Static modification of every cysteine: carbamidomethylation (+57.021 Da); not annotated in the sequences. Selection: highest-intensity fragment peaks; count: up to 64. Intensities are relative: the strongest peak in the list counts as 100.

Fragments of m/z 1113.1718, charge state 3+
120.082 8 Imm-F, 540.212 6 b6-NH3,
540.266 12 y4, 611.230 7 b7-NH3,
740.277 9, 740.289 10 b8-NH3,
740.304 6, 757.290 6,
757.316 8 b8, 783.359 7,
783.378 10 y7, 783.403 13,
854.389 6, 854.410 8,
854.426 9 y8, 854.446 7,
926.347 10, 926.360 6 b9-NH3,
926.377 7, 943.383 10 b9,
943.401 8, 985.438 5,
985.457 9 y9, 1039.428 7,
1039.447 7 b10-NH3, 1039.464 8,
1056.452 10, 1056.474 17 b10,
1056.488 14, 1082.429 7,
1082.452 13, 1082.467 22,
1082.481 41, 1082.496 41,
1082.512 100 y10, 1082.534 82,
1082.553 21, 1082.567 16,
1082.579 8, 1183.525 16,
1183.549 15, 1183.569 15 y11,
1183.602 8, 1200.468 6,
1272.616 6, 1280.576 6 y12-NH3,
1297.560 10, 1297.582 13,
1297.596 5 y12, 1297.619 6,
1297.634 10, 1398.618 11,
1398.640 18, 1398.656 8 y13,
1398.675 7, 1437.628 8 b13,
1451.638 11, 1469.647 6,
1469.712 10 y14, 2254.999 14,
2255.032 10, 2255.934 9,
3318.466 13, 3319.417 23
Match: QAGNEGAEWISFFTNSEATNTPMAGSVSFMR [good, 90%]
Modified residues: none; Elemental formula: C144H213N39O49S2; Monoisotopic mass: 3336.4816 Da; Matched intensity: 31%; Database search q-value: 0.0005; Neutral mass: 3336.494 Da; Order taken from the database: Q1-E8, S11-F13, T14-E17, G25-V27, S28-R31

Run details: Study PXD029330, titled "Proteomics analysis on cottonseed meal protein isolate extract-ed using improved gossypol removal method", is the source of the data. This sample is of Gossypium hirsutum origin. Proteolytic enzyme: trypsin. Instrument | TripleTOF 6600.